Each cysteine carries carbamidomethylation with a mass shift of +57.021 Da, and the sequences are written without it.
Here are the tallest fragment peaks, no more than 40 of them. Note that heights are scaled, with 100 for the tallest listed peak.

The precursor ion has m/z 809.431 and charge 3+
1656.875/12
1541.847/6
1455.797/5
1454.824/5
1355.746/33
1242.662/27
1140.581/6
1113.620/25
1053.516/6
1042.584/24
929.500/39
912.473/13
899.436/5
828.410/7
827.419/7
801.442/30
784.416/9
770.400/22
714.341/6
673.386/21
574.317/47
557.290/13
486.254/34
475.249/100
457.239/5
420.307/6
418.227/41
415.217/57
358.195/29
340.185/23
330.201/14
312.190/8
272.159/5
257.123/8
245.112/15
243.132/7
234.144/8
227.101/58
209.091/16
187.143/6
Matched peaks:
- 234.14: y(2) +SK
- 418.23: y(4) +PS
- 475.25: y(5) +G
- 574.32: y(6) +V
- 673.39: y(7) +V
- 801.44: y(8) +Q
- 929.50: y(9) +Q
- 1042.58: y(10) +I
- 1113.62: y(11) +A
- 1242.66: y(12) +E
- 1355.75: y(13) +L
- 1454.82: y(14) +V
- 1541.85: y(15) +S
- 1656.88: y(16) +D
- 245.11: b(2) +[Acetyl]-TT
- 358.20: b(3) +L
- 415.22: b(4) +G
- 486.25: b(5) +A
- 557.29: b(6) +A
- 770.40: b(8) +NV
- 457.24: y(5)-H2O
- 784.42: y(8)-NH3
- 912.47: y(9)-NH3
- 227.10: b(2)-H2O
- 340.19: b(3)-H2O
- 1053.52: b(11)-H2O
- 330.20: a(3)
- 243.13: LE internal
- 257.12: QQ internal
- 272.16: TLG internal
Peptide candidates:
1) [Acetyl]-TTLGAANVDSVLEAIQQVVGPSSK (confident)
Modified residues: acetylation on the N-terminus
Elemental formula: C104H176N28O38
Theoretical neutral mass: 2425.2700 Da
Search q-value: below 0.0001
Neutral mass: 2425.271 Da

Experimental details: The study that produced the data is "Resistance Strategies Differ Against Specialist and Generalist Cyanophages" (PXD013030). For digestion, trypsin was used. Spectra were recorded on Q Exactive using HCD fragmentation.